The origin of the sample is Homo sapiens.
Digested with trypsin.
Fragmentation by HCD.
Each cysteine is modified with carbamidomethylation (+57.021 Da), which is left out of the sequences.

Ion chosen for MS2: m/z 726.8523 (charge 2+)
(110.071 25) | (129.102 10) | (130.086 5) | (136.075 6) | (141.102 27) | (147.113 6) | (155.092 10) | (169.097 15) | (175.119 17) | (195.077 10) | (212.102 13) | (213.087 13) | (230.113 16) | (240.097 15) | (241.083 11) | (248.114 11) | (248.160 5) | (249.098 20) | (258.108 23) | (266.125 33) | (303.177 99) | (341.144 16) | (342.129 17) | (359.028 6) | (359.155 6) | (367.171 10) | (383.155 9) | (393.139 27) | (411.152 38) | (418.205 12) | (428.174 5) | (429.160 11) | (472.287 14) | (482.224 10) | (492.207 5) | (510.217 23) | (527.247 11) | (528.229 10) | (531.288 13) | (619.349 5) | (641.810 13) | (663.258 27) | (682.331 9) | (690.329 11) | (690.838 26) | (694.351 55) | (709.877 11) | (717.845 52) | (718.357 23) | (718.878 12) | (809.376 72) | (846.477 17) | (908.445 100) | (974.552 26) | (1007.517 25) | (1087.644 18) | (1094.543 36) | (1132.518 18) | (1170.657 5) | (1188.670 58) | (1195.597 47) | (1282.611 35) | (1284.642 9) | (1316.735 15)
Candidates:
  QETSVVN[Deamidated]YIDQR (confidence 0.99)
Chemical formula: C61H97N17O24 | Mass error: +0.6 ppm | Matched intensity: 51% | Protein: Proton-activated chloride channel (PACC1, Q9H813) | Residues the ladder does not order: Q1-E2
Fragment assignments: y1 = 175.119, y2 = 303.177, y3 = 418.205, y4 = 531.288, y5 = 694.351, y6 = 809.376, y7 = 908.445, y8 = 1007.517, y9 = 1094.543, y10 = 1195.597, b2 = 258.108, b3 = 359.155, b2-H2O = 240.097, b2-NH3 = 241.083, b3-H2O = 341.144, b3-NH3 = 342.129, b4-H2O = 428.174, b4-NH3 = 429.160, b5-H2O = 527.247, b5-NH3 = 528.229, b10-H2O = 1132.518, a2 = 230.113, precursor-H2O²⁺ = 717.845, immonium Y = 136.075